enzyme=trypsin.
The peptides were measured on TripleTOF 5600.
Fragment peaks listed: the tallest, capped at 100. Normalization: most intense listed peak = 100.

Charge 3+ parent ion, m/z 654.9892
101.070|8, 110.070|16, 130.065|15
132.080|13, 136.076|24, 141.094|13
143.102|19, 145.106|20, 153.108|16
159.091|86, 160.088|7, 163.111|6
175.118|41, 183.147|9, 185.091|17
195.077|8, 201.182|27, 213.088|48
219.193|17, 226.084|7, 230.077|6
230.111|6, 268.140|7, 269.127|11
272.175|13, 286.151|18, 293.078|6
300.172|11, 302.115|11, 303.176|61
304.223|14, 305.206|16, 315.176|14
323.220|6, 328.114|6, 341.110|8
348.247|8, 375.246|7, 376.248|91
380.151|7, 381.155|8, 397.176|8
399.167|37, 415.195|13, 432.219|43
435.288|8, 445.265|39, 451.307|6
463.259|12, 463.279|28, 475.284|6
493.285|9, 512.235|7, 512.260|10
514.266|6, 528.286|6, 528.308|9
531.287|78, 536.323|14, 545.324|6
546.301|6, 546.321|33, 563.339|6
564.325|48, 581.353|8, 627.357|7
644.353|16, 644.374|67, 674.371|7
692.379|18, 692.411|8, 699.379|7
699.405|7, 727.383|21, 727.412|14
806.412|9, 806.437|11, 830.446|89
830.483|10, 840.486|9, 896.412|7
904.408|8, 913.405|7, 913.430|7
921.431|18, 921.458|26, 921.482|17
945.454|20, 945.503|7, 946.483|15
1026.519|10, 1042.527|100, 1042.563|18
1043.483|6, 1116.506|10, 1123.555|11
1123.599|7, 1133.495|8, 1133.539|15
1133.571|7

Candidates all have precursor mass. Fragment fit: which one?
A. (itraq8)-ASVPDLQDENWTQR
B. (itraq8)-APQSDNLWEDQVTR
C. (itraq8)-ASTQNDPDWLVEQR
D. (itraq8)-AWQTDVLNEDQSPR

Candidate C. b and y ions matched: 4 for A, 2 for B, 14 for C and 3 for D.

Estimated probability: 0.99
Peak labels:
y1 175.118
y2 303.176
y3 432.219
y4 531.287
y5 644.374
y6 830.446
y8 1042.527
b1 376.248
b2 463.279
b3 564.325
b4 692.379
b5 806.437
b6 921.458
b8 1133.539
y2-NH3 286.151
y3-NH3 415.195
y4-NH3 514.266
b2-H2O 445.265
b3-H2O 546.321
b4-H2O 674.371
b8-NH3 1116.506
a2 435.288
int. DP-CO 185.091
int. DP 213.088
int. ND 230.077
int. TQ 230.111
int. DW 302.115
int. DPD 328.114
int. PDW 399.167
imm. Q 101.070
imm. W 159.091